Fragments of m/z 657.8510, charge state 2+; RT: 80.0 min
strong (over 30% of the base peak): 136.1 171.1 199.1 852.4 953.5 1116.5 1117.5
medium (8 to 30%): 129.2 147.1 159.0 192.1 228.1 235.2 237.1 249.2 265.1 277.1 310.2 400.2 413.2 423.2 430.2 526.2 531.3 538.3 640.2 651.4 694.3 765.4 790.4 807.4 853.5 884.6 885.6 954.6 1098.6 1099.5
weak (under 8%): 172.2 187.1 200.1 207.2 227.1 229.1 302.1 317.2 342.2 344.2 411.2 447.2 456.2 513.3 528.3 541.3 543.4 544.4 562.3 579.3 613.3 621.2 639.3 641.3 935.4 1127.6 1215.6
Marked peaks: 129.2 [y(1)-H2O], 136.1 [imm(Y)], 147.1 [y(1)], 171.1 [a(2)], 199.1 [b(2)], 310.2 [y(2)], 317.2 [y(5)-H2O^2+], 344.2 [b(3)-H2O], 423.2 [y(3)], 538.3 [y(4)], 651.4 [y(5)], 765.4 [y(6)], 852.4 [y(7)], 853.5 [y(7) 13C], 935.4 [y(8)-H2O], 953.5 [y(8)], 954.6 [y(8) 13C], 1098.6 [y(9)-H2O], 1116.5 [y(9)], 1117.5 [y(9) 13C], 1215.6 [y(10)]
Leading candidate: VVYTSNLDLYK
Match confidence: near certain
Mods: none
Intensity explained: 60%
Cleavages seen: 10 of 10
Observed mass: 1313.687 Da
Residues the ladder does not order: none

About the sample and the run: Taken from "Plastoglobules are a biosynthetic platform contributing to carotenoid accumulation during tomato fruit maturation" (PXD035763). The material is from Solanum lycopersicum. Plastoglobules were isolated from chloroplasts of mature green tomato fruit and chromoplasts of ripe red fruit. Their proteomes were compared to test whether chromoplast plastoglobules act as a carotenoid biosynthesis platform. Two independent biological replicates were analysed per plastid type. Conditions of this sample: strain: Micro-Tom; material: fruit plastoglobules. Protease used: trypsin. Source instrument: Orbitrap Exploris 480. Expect fragment mass errors of up to 0.5 m/z.